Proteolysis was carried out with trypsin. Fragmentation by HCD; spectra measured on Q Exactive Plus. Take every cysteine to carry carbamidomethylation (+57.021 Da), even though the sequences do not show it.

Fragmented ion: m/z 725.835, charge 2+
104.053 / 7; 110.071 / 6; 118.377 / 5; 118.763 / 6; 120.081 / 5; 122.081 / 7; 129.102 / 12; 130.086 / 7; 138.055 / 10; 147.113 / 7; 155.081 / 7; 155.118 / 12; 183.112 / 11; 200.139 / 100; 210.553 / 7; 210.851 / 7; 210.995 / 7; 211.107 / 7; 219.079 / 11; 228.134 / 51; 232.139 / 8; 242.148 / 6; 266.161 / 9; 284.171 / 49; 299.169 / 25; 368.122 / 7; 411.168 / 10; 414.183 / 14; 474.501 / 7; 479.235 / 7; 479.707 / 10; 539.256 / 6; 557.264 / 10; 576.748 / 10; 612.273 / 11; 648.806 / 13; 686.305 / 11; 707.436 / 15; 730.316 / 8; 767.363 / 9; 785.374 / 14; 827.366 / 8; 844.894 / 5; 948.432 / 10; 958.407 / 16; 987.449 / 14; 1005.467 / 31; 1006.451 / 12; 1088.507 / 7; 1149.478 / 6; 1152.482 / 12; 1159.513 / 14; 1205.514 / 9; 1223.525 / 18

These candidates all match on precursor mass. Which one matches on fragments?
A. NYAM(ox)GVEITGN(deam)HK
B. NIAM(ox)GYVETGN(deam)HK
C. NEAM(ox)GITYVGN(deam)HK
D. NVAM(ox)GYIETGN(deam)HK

B, NIAM(ox)GYVETGN(deam)HK. The number of matched b and y ions is 3 for A, 13 for B, 2 for C and 4 for D.

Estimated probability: 0.99
Interpreted peaks: 104.053: imm M, 110.071: imm H, 129.102: y1-H2O, 130.086: y1-NH3, 147.113: y1, 200.139: a2, 211.107: b2-NH3, 219.079: int AM(ox), 228.134: b2, 266.161: y2-H2O, 284.171: y2, 299.169: b3, 368.122: int M(ox)GY, 539.256: y5-H2O, 557.264: y5, 576.748: y10^2, 612.273: y11^2, 686.305: y6, 767.363: y7-H2O, 785.374: y7, 948.432: y8, 987.449: y9-H2O, 1005.467: y9, 1149.478: b11-H2O, 1152.482: y10, 1205.514: y11-H2O, 1223.525: y11